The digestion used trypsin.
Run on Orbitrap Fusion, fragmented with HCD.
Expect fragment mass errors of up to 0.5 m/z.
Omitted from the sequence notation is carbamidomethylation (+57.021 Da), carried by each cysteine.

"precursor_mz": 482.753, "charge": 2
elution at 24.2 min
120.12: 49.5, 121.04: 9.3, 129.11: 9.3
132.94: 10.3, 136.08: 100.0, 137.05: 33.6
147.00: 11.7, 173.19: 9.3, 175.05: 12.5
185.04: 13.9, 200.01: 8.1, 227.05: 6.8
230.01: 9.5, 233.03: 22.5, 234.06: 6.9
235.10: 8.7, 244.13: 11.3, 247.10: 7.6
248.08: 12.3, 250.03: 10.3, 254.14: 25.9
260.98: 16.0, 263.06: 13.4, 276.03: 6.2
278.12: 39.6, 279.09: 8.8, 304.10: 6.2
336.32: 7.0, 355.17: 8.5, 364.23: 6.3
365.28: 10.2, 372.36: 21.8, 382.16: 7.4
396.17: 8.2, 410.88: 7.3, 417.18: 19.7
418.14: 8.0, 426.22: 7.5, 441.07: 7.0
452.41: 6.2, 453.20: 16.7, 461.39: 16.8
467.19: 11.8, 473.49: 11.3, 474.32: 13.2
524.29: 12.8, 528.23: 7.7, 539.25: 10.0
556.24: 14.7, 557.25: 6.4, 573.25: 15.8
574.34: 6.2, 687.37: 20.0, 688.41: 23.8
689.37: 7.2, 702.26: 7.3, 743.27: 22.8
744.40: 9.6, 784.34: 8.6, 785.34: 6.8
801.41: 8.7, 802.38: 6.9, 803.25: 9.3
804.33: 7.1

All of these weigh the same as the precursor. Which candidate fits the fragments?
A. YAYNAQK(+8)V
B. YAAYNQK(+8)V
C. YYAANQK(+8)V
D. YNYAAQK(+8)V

D, that is, YNYAAQK(+8)V. Ion types: b and y; matched: 7 for A, 5 for B, 3 for C and 10 for D.

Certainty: high
Peak identities:
y2 254.14
y3 382.16
y4 453.20
y4²⁺ 227.05
y5 524.29
y6 687.37
y7 801.41
b2 278.12
b3 441.07
y3-H2O 364.23
y7-NH3 784.34
b2-NH3 260.98
a2 250.03